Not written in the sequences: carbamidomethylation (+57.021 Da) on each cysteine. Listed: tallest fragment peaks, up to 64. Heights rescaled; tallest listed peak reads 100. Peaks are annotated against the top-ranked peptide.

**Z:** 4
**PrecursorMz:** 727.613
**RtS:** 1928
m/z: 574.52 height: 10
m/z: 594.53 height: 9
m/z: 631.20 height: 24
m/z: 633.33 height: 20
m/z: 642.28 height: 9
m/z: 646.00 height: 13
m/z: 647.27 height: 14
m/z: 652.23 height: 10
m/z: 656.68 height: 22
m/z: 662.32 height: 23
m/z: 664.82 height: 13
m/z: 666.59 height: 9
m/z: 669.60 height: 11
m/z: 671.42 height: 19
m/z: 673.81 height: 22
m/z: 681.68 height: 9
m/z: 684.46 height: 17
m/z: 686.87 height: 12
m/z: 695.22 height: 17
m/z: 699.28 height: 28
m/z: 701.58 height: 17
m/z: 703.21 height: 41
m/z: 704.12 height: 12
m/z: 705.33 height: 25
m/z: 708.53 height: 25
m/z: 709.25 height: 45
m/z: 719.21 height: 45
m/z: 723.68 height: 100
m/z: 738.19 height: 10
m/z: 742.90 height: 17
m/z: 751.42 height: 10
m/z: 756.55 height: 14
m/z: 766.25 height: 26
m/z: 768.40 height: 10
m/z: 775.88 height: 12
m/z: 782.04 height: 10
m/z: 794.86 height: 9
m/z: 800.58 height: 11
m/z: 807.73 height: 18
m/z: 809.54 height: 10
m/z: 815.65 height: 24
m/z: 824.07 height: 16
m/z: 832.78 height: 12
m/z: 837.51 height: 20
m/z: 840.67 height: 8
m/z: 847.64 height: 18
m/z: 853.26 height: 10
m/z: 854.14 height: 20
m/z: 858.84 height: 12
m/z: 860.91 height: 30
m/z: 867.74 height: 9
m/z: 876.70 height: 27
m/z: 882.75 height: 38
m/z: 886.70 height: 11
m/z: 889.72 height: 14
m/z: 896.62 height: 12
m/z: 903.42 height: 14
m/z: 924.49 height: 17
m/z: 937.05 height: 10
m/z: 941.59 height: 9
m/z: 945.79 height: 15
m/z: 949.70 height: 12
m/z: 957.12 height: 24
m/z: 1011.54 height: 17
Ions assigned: y9 (837.51) | y10 (924.49) | y11 (1011.54) | y16++ (807.73) | y24+++ (860.91) | b6 (684.46) | b8 (941.59) | b14++ (824.07)
Best hit: VTQHFAKESHEHSKLHSSATASSSVSK
Confidence: 99%
Mods: none | Chemical formula: C123H195N39O43 | Calculated mass: 2906.4271 Da | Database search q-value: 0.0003 | Protein's organism: Pogona vitticeps | Measured neutral mass: 2906.423 Da | Order not fixed by the main ion series: V1-Q3, H4-A6, K7-E8, S9-E11, H12-K14, L15-H16, A19-K27

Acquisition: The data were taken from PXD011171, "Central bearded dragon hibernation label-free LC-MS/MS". This one is from Pogona vitticeps. The digest was prepared with trypsin. Which instrument? Orbitrap Fusion Lumos. The fragment scans are low resolution (about ±0.5 m/z).